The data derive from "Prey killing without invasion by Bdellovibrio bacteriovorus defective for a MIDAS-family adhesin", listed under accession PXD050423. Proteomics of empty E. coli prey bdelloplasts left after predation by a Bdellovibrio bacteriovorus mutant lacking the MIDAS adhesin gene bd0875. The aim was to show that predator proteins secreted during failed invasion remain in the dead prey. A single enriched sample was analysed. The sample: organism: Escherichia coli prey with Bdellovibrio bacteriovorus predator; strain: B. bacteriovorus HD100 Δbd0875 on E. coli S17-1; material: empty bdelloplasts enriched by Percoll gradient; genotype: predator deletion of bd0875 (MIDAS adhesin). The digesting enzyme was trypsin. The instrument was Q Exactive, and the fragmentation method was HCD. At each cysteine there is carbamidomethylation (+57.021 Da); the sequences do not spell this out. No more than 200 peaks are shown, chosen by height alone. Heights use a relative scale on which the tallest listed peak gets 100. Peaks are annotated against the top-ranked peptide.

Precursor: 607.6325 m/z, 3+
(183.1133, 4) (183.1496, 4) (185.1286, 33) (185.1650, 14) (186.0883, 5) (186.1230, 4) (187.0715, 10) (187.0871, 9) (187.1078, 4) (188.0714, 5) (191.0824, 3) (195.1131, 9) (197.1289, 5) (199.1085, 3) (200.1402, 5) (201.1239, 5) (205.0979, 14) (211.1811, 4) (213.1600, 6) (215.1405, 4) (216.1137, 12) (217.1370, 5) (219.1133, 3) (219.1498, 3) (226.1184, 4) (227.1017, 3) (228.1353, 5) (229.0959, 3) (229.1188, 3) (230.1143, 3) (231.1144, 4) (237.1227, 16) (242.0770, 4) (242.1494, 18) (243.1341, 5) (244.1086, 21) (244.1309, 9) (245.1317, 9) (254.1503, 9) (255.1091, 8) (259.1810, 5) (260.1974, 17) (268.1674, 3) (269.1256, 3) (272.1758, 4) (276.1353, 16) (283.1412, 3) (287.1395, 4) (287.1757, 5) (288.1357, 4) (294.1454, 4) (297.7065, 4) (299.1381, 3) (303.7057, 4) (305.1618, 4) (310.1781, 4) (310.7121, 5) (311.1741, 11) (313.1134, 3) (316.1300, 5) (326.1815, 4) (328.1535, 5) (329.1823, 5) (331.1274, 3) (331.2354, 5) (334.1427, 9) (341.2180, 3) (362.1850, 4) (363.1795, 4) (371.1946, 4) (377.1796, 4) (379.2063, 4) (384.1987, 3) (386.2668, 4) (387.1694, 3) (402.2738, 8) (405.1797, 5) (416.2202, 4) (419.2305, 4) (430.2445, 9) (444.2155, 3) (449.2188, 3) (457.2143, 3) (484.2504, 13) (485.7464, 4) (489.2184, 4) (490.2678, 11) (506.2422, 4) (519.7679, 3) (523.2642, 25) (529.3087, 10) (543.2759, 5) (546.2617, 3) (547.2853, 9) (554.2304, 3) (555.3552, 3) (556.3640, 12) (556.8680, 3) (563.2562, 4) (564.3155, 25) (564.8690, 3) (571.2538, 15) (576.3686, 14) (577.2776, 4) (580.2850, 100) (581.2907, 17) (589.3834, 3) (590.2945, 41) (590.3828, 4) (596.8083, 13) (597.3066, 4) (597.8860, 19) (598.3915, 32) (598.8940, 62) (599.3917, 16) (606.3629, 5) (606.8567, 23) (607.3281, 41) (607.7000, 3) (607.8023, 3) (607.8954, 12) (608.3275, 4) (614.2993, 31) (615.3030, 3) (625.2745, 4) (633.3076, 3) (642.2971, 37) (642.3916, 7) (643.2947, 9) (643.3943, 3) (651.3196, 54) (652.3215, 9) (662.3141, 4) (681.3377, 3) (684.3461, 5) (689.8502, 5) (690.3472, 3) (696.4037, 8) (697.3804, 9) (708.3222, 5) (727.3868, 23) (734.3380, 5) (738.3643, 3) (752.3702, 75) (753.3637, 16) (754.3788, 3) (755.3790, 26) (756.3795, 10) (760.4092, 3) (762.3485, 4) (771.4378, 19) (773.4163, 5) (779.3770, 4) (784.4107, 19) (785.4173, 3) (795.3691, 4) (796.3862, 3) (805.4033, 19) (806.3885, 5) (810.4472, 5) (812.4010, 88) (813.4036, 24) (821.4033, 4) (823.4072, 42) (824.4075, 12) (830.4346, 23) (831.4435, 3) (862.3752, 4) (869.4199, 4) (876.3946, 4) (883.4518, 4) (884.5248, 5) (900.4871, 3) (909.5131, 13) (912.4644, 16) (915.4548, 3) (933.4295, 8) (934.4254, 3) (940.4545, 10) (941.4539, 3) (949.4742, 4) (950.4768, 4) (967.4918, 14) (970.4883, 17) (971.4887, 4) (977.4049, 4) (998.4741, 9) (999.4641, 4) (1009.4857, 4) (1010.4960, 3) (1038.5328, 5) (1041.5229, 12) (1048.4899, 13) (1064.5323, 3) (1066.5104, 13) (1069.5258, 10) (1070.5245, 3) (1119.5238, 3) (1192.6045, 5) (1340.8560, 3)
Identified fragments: 186.0883 (internal AGG), 226.1184 (internal ATA-18), 230.1143 (internal TAG), 242.1494 (internal ALG), 244.1309 (internal ATA), 255.1091 (b2-17), 305.1618 (y2-17), 362.1850 (y3-17), 379.2063 (y3), 449.2188 (y4-17), 457.2143 (b4), 506.2422 (y5-17), 523.2642 (y5), 554.2304 (b5-17), 563.2562 (y6-17), 571.2538 (b5), 577.2776 (b11-17^2+), 580.2850 (y6), 581.2907 (y6 13C), 590.2945 (y12^2+), 614.2993 (a6), 615.3030 (a6 13C), 625.2745 (b6-17), 633.3076 (y7-18), 642.2971 (b6), 643.2947 (b6 13C), 651.3196 (y7), 652.3215 (y7 13C), 727.3868 (a7), 752.3702 (y8), 755.3790 (b7), 756.3795 (b7 13C), 784.4107 (a8), 785.4173 (a8 13C), 795.3691 (b8-17), 805.4033 (y9-18), 806.3885 (y9-17), 812.4010 (b8), 813.4036 (b8 13C), 823.4072 (y9), 824.4075 (y9 13C), 970.4883 (a9), 971.4887 (a9 13C), 998.4741 (b9), 1009.4857 (y10), 1010.4960 (y10 13C), 1041.5229 (a10), 1048.4899 (y11-18), 1066.5104 (y11), 1069.5258 (b10), 1070.5245 (b10 13C)
Best hit: DRQGNALGWATAGGSGFR (confidence 99%)
Molecular formula: C77H117N27O25
Matched intensity: 44%
Bonds covered: 11 of 17
Precursor neutral mass: 1819.876 Da
Order not fixed by the main ion series: D1-G4, G14-S15, G16-R18